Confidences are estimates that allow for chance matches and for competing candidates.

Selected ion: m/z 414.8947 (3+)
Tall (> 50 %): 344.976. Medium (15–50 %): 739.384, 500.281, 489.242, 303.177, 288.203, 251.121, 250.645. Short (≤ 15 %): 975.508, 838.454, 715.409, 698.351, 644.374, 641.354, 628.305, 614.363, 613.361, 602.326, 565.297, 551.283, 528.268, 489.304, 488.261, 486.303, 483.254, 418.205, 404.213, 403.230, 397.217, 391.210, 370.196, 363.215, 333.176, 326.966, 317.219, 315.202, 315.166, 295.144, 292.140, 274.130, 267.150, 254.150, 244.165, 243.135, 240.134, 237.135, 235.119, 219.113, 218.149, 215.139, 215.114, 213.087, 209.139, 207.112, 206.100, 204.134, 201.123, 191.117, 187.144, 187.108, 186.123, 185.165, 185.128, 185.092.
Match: IGPHVHIADGAR, 0.99
Modified residues: none
Theoretical neutral mass: 1241.6629 Da
Mass error: -0.5 ppm
Explained intensity: 19%
Bonds covered: 8 of 11
From protein: Acyl-[acyl-carrier-protein]--UDP-N-acetylglucosamine O-acyltransferase (lpxA, Q8KAZ0)
Residues: 40-51
Organism: Chlorobaculum tepidum
Cleavage: one end was not made by the enzyme
Peaks accounted for: y3+ +GAR at 303.177, y4+ +D at 418.205, y5+ +A at 489.242, y6+ +I at 602.326, y7+ +H at 739.384, y7++ at 370.196, y8+ +V at 838.454, y9+ +H at 975.508, y9++ at 488.261, y11++ +GP at 565.297, b6+ at 641.354, y10-NH3++ at 528.268, a6+ at 613.361

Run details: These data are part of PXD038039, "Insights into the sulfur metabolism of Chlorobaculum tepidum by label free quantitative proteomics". Organism of origin: Chlorobaculum tepidum TLS. Sample conditions: material: whole cell lysate; time: 20 hours post incubation. Protease: trypsin. Ion dissociation was performed by HCD.